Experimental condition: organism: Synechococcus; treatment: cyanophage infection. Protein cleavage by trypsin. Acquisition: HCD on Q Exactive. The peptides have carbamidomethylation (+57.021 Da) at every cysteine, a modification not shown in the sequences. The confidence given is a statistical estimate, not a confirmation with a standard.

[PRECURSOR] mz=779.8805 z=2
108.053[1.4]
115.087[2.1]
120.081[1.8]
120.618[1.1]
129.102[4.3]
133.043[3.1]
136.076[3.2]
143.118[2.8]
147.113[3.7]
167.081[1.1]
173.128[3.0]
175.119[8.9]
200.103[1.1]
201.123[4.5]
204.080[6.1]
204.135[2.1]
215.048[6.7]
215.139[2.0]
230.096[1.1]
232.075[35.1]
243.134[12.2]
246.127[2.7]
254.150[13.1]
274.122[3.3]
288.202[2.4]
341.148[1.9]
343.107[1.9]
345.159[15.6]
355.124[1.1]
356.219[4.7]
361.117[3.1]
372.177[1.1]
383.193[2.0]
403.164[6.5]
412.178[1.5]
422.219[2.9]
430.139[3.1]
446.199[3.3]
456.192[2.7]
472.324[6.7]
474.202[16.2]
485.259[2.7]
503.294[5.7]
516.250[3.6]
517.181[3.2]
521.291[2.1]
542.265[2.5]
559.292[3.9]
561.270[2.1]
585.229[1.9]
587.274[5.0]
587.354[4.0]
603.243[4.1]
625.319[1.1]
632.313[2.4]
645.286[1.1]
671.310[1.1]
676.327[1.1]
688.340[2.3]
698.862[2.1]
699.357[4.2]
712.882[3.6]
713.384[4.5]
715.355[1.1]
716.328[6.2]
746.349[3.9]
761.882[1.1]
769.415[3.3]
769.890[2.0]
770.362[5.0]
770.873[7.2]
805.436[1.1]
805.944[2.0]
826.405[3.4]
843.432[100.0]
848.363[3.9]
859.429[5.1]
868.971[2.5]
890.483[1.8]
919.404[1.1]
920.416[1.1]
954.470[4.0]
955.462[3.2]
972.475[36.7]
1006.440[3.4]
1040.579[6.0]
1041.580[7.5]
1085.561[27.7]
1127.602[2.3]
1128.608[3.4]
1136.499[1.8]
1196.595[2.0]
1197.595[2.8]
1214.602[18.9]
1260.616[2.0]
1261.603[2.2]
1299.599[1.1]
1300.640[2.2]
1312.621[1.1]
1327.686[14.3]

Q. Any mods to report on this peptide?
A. No, there is none to report.

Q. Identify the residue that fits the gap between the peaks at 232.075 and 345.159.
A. Measured gap 113.084 versus residue mass 113.084: a match to leucine or isoleucine (L/I).

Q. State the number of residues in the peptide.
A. The peptide has 13 residues.

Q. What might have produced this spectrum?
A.
1. ACLELEPNETNLR | confident

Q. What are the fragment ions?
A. immonium C(cam) (133.043), y1 (175.119), a2 (204.080), int LE-CO (215.139), b2 (232.075), int LE (243.134), int CL-CO (246.127), int CL (274.122), y2 (288.202), int EPN (341.148), b3 (345.159), int LEL (356.219), int ELE (372.177), int CLE (403.164), y7++ (422.219), b4-H2O (456.192), b4 (474.202), int LELE (485.259), y4 (503.294), int CLEL (516.250), b6 (716.328), p-H2O++ (770.873), y7-NH3 (826.405), y7 (843.432), y8-H2O (954.470), y8 (972.475), y9 (1085.561), y10-H2O (1196.595), y10-H2O isotope (1197.595), y10 (1214.602), y11 (1327.686)

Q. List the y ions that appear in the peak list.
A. y1, y2, y4, y7, y8, y9, y10 and y11.